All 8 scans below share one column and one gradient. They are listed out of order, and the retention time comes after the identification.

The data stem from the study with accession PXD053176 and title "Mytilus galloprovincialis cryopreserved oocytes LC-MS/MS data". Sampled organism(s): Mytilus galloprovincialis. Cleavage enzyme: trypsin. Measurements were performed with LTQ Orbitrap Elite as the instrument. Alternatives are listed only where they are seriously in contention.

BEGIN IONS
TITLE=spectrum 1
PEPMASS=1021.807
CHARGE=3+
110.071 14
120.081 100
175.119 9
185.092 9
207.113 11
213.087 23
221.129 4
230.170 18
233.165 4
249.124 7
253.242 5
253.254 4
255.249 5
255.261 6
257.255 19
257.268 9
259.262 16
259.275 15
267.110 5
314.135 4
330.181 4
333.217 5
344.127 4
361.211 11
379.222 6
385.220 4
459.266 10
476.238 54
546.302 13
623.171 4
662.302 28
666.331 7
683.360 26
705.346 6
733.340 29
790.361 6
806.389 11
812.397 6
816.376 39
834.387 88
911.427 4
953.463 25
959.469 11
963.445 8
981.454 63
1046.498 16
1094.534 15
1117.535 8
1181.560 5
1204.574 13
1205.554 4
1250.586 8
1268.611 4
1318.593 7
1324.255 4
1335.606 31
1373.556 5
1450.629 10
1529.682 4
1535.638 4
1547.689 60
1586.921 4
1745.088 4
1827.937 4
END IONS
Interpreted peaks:
m/z 175.119: y1
m/z 459.266: y4
m/z 546.302: y5
m/z 683.360: y6
m/z 812.397: y7
m/z 959.469: y8
m/z 1046.498: y9
m/z 1117.535: y10
m/z 1204.574: y11
m/z 1335.606: y12
m/z 1450.629: y13
m/z 1547.689: y14
m/z 361.211: b1
m/z 476.238: b2
m/z 662.302: b4
m/z 733.340: b5
m/z 834.387: b6
m/z 981.454: b7
m/z 1094.534: b8
m/z 1181.560: b9
m/z 1268.611: b10
m/z 385.220: y3-NH3
m/z 666.331: y6-NH3
m/z 1318.593: y12-NH3
m/z 1529.682: y14-H2O
m/z 816.376: b6-H2O
m/z 963.445: b7-H2O
m/z 1250.586: b10-H2O
m/z 333.217: a1
m/z 705.346: a5
m/z 806.389: a6
m/z 953.463: a7
m/z 185.092: internal PD-CO
m/z 213.087: internal PD
m/z 221.129: internal TF-CO
m/z 249.124: internal TF
m/z 267.110: internal EH
m/z 314.135: internal TPD
m/z 344.127: internal PDM
m/z 110.071: imm(H)
m/z 120.081: imm(F)
m/z 230.170: cleaved tag
Top candidate: (+229.16)-MN(+0.98)GEATFISSFTPDMSASFEHSGNLR (confidence 0.99)
RT: 165.1 min

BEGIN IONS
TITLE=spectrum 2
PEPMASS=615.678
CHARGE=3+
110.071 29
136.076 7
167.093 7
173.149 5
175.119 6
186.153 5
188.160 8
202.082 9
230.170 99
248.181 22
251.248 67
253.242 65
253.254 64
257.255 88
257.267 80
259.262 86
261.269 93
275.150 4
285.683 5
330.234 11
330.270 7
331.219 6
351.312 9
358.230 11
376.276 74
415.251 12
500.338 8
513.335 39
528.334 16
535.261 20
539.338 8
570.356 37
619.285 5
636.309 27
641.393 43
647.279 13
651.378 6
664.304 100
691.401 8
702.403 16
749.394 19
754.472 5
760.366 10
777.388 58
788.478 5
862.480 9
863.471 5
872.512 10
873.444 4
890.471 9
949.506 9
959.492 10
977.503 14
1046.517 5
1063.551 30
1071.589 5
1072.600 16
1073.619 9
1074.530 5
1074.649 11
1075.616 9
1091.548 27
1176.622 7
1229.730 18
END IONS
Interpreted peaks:
m/z 376.276: y1
m/z 513.335: y2
m/z 570.356: y3
m/z 285.683: y3++
m/z 641.393: y4
m/z 754.472: y5
m/z 535.261: b4
m/z 664.304: b5
m/z 777.388: b6
m/z 890.471: b7
m/z 977.503: b8
m/z 1091.548: b9
m/z 647.279: b5-NH3
m/z 760.366: b6-NH3
m/z 873.444: b7-NH3
m/z 959.492: b8-H2O
m/z 1074.530: b9-NH3
m/z 636.309: a5
m/z 749.394: a6
m/z 862.480: a7
m/z 949.506: a8
m/z 1063.551: a9
m/z 110.071: imm(H)
m/z 136.076: imm(Y)
m/z 230.170: cleaved tag
Top candidate: RYTNELISNIAGHK(+229.16) (confidence 0.99)
RT: 86.9 min

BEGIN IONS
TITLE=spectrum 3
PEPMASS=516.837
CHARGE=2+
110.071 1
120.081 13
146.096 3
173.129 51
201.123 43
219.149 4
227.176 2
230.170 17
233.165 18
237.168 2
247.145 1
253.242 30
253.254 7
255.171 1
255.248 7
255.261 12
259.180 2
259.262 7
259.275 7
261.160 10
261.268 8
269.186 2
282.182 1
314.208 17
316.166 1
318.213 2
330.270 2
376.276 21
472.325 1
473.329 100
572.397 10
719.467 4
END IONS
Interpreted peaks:
m/z 376.276: y1
m/z 473.329: y2
m/z 572.397: y3
m/z 719.467: y4
m/z 201.123: b2
m/z 314.208: b3
m/z 173.129: a2
m/z 219.149: internal FV-CO
m/z 227.176: internal IL
m/z 233.165: internal LF-CO
m/z 247.145: internal FV
m/z 261.160: internal LF
m/z 120.081: imm(F)
m/z 230.170: cleaved tag
Top candidate: SILFVPK(+229.16) (confidence 0.98)
RT: 115.1 min

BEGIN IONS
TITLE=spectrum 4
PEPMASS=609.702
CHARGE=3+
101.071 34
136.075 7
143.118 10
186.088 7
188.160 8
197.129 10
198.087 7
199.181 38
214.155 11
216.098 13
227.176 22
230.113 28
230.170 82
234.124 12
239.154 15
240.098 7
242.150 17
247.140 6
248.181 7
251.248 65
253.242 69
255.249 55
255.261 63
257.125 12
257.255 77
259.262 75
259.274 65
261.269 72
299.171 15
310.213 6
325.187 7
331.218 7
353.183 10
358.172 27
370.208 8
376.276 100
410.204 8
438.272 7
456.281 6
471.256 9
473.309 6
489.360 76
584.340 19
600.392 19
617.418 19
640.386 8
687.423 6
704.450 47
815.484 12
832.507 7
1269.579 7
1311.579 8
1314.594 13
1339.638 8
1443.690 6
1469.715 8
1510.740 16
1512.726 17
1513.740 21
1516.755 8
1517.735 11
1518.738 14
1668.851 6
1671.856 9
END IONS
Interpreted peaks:
m/z 376.276: y1
m/z 489.360: y2
m/z 617.418: y3
m/z 704.450: y4
m/z 832.507: y5
m/z 227.176: b2
m/z 456.281: b4
m/z 584.340: b5
m/z 600.392: y3-NH3
m/z 687.423: y4-NH3
m/z 815.484: y5-NH3
m/z 310.213: b3-H2O
m/z 438.272: b4-H2O
m/z 199.181: a2
m/z 299.171: internal IQG
m/z 358.172: internal TQQ
m/z 370.208: internal QQI
m/z 471.256: internal LTQQ
m/z 101.071: imm(Q)
m/z 230.170: cleaved tag
Top candidate: LLTQQIQGLQSQLK(+229.16) (confidence 0.99)
RT: 124.7 min

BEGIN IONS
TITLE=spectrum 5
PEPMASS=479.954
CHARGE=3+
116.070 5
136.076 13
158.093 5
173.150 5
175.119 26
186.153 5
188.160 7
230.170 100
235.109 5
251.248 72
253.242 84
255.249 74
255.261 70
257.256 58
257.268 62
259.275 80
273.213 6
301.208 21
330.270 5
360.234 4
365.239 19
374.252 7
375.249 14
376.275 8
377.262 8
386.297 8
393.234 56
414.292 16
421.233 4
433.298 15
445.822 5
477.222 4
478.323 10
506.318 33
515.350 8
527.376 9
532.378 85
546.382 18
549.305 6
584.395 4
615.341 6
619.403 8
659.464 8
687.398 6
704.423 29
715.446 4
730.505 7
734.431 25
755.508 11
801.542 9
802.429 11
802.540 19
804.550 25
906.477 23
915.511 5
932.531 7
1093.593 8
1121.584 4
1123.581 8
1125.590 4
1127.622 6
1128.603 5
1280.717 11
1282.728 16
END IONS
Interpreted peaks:
m/z 175.119: y1
m/z 532.378: y2
m/z 704.423: y4
m/z 932.531: y6
m/z 393.234: b1
m/z 506.318: b2
m/z 619.403: b3
m/z 734.431: b4
m/z 906.477: b6
m/z 158.093: y1-NH3
m/z 515.350: y2-NH3
m/z 687.398: y4-NH3
m/z 802.429: y5-NH3
m/z 915.511: y6-NH3
m/z 365.239: a1
m/z 478.323: a2
m/z 136.076: imm(Y)
m/z 230.170: cleaved tag
Top candidate: (+229.16)-YILN(+0.98)GDK(+229.16)R (confidence 0.99)
RT: 86.1 min

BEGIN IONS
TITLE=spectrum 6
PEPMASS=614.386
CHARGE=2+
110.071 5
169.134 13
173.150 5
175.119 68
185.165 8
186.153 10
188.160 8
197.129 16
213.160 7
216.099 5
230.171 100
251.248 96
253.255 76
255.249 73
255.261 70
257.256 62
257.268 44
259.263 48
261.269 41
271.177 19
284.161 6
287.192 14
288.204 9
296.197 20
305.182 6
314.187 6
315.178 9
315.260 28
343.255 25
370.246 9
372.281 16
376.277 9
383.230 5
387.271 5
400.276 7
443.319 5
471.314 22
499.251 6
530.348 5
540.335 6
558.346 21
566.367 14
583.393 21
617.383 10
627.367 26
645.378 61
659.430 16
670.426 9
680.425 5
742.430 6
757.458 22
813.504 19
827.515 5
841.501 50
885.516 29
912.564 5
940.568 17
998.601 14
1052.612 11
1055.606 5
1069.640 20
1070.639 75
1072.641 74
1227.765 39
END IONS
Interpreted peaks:
m/z 175.119: y1
m/z 288.204: y2
m/z 387.271: y3
m/z 583.393: y5
m/z 670.426: y6
m/z 757.458: y7
m/z 885.516: y8
m/z 343.255: b1
m/z 471.314: b2
m/z 558.346: b3
m/z 645.378: b4
m/z 742.430: b5
m/z 841.501: b6
m/z 940.568: b7
m/z 271.177: y2-NH3
m/z 370.246: y3-NH3
m/z 566.367: y5-NH3
m/z 540.335: b3-H2O
m/z 627.367: b4-H2O
m/z 315.260: a1
m/z 443.319: a2
m/z 530.348: a3
m/z 617.383: a4
m/z 813.504: a6
m/z 1227.765: precursor
m/z 284.161: internal SPV
m/z 296.197: internal PVV
m/z 383.230: internal SPVV
m/z 230.171: cleaved tag
Top candidate: (+229.16)-LQSSPVVIR (confidence 0.99)
RT: 95.4 min

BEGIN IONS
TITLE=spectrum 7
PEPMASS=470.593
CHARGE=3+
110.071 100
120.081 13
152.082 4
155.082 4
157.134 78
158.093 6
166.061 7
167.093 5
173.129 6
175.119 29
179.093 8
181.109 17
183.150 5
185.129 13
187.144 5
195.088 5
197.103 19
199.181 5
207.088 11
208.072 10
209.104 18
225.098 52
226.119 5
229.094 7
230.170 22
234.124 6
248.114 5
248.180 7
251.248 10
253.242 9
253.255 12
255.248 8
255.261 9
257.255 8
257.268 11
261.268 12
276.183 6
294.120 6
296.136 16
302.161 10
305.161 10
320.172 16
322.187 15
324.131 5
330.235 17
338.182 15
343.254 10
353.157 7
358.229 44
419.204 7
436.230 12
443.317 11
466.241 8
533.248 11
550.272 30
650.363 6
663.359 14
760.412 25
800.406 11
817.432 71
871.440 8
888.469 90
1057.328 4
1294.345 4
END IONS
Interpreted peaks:
m/z 175.119: y1
m/z 322.187: y2
m/z 436.230: y3
m/z 550.272: y4
m/z 663.359: y5
m/z 760.412: y6
m/z 817.432: y7
m/z 888.469: y8
m/z 185.129: b2
m/z 650.363: b7
m/z 158.093: y1-NH3
m/z 305.161: y2-NH3
m/z 419.204: y3-NH3
m/z 533.248: y4-NH3
m/z 800.406: y7-NH3
m/z 871.440: y8-NH3
m/z 157.134: a2
m/z 155.082: internal GP
m/z 181.109: internal HA-CO
m/z 197.103: internal SH-CO
m/z 207.088: internal SH-H2O
m/z 209.104: internal HA
m/z 225.098: internal SH
m/z 226.119: internal AGP
m/z 229.094: internal NN
m/z 296.136: internal SHA
m/z 320.172: internal LSH-H2O
m/z 338.182: internal LSH
m/z 353.157: internal SHAG
m/z 110.071: imm(H)
m/z 120.081: imm(F)
Top candidate: ALLSHAGPLNNFR (confidence 0.99)
RT: 87.6 min

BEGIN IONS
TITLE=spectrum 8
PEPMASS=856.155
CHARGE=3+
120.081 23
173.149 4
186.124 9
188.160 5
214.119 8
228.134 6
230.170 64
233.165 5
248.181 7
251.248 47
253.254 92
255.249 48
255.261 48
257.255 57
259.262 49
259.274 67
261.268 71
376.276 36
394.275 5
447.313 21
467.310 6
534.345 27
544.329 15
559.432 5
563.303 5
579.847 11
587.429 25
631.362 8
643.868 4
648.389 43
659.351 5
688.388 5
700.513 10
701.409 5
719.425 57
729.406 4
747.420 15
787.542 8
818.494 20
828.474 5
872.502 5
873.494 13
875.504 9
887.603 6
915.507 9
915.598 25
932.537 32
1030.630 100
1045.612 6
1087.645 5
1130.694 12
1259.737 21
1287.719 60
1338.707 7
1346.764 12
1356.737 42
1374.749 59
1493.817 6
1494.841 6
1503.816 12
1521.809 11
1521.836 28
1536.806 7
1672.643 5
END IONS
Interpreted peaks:
m/z 376.276: y1
m/z 447.313: y2
m/z 534.345: y3
m/z 648.389: y4
m/z 719.425: y5
m/z 818.494: y6
m/z 932.537: y7
m/z 1045.612: y8
m/z 587.429: b1
m/z 700.513: b2
m/z 787.542: b3
m/z 394.275: b3++
m/z 915.598: b4
m/z 1030.630: b5
m/z 1087.645: b6
m/z 544.329: b6++
m/z 579.847: b7++
m/z 1287.719: b8
m/z 1521.836: b10
m/z 631.362: y4-NH3
m/z 701.409: y5-H2O
m/z 915.507: y7-NH3
m/z 1503.816: b10-H2O
m/z 559.432: a1
m/z 887.603: a4
m/z 1259.737: a8
m/z 186.124: internal NV-CO
m/z 214.119: internal NV
m/z 228.134: internal IN
m/z 120.081: imm(F)
m/z 230.170: cleaved tag
Top candidate: (+229.16)-K(+229.16)ISQN(+0.98)GAESFINVANSAK(+229.16) (confidence 0.99)
RT: 120.2 min